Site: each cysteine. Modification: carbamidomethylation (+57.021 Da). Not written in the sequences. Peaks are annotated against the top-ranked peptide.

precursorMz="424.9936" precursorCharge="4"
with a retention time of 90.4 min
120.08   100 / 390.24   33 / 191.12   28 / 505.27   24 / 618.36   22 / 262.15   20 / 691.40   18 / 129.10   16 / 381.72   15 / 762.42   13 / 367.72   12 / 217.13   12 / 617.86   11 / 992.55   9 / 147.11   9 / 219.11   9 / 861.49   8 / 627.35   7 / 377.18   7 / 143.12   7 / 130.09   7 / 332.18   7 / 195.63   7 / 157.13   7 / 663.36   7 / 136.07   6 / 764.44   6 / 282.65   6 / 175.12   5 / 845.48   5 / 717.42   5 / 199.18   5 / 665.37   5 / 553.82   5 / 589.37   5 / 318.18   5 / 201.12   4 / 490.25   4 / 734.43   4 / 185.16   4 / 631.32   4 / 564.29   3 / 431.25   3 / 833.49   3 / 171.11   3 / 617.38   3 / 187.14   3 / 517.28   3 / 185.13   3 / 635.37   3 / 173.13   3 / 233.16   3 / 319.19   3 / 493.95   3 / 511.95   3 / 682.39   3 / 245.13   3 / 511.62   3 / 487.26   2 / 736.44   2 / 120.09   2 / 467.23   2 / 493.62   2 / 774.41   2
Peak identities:
147.11  y1 +K
390.24  y3 +SR
195.63  y3(2+)
505.27  y4 +D
618.36  y5 +L
717.42  y6 +V
617.86  y10(2+)
691.40  y11(2+) +F
493.62  y12(3+) +P
219.11  b2 +FA
129.10  y1-H2O
130.09  y1-NH3
487.26  y4-H2O
682.39  y11-H2O(2+)
191.12  a2
217.13  int. PF-CO
245.13  int. PF
467.23  int. FYR
564.29  int. PFYR
663.36  int. PFYRV
762.42  int. PFYRVV
120.08  immonium F
136.07  immonium Y
493.95  y12(3+) M+1
Best candidate: FAPFYRVVVLDSRK - secure
Error: -0.5 ppm
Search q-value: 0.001
Precursor neutral mass: 1695.945 Da
Order taken from the database: F1-A2, Y5-V8, S12-R13

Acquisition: Sample details: organism: Homo sapiens; material: dental calculus (archaeological). The digesting enzyme was trypsin. These are HCD spectra acquired on Q Exactive Plus.